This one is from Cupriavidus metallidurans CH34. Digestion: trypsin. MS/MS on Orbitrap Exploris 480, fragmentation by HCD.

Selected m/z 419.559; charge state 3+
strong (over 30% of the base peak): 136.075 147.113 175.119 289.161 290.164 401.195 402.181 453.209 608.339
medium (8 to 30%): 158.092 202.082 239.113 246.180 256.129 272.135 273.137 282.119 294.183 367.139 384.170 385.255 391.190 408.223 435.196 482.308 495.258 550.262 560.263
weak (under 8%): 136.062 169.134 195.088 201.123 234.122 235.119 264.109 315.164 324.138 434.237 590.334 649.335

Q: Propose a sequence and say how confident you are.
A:
1. HTVDPVLSNFK (confident)

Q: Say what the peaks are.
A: b4 at 453.209, y5 at 608.339, y1 at 147.113, b5 at 550.262, y4 at 495.258, b2 at 239.113, b4-H2O at 435.196, y2 at 294.183, y3 at 408.223, b6 at 649.335, y5-H2O at 590.334, int(LSN) at 315.164

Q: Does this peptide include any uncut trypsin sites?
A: There are none.

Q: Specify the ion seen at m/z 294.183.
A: Ion y2 is the peak at m/z 294.183: the last 2 residues (FK), charge 1+.